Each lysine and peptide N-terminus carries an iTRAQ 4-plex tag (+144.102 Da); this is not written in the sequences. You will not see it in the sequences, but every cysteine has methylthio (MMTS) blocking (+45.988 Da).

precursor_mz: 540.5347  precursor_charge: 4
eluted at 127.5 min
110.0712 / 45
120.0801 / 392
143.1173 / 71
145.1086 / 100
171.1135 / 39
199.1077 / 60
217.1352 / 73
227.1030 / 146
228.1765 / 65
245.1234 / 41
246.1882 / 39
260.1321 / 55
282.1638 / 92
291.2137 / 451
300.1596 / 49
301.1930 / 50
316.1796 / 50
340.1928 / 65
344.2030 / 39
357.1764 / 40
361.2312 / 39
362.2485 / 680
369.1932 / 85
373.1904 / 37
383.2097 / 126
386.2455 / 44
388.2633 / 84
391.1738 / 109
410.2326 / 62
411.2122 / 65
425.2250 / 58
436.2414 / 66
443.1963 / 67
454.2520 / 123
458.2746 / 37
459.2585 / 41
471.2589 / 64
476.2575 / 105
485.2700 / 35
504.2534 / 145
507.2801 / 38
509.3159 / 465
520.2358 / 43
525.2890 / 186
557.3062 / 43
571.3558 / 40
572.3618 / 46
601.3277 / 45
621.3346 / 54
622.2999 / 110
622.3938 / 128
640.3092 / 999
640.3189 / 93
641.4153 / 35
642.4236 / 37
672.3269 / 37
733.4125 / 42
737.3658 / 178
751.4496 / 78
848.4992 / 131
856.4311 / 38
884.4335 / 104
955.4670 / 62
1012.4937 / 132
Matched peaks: 291.2137: y1+ +K | 362.2485: y2+ +A | 509.3159: y3+ +F | 622.3938: y4+ +L | 751.4496: y5+ +E | 848.4992: y6+ +P | 282.1638: b1+ +H | 383.2097: b2+ +T | 454.2520: b3+ +A | 525.2890: b4+ +A | 640.3189: b5+ +D | 737.3658: b6+ +P | 369.1932: b6++ | 884.4335: b7+ +F | 955.4670: b8+ +A | 1012.4937: b9+ +G | 436.2414: b3-H2O+ | 507.2801: b4-H2O+ | 622.2999: b5-H2O+ | 143.1173: int(GL-CO) | 171.1135: int(GL) | 199.1077: int(PE-CO) | 227.1030: int(PE) | 357.1764: int(GLAD) | 557.3062: int(PFAGLA) | 110.0712: immonium H | 120.0801: immonium F | 145.1086: intact tag
Candidates, best first:
1) HTAADPFAGLADPELFAK, 99%
PTMs: only the fixed ones | Formula: C94[13C]6H151N23[15N]2O28 | Calculated mass: 2158.1302 Da | Error: -9.5 ppm | Explained intensity: 59% | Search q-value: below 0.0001 | Source protein: Metalloprotease PmbA (DN052_04650, A0A2W1KSM5) | Position in protein: 99-116 | Measured neutral mass: 2158.110 Da | Order not fixed by the main ion series: L10-D12

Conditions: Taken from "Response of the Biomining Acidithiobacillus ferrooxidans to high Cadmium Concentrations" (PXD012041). Species: Acidithiobacillus ferrooxidans ATCC 53993. Experimental condition: strain: ATCC 53993; material: cells; itraq mix: control (114), adapted to 100 mM CdSO4 (115), 60 min shock in 75 mM CdSO4 (116). Proteolytic enzyme: trypsin. Instrument for these spectra: TripleTOF 5600.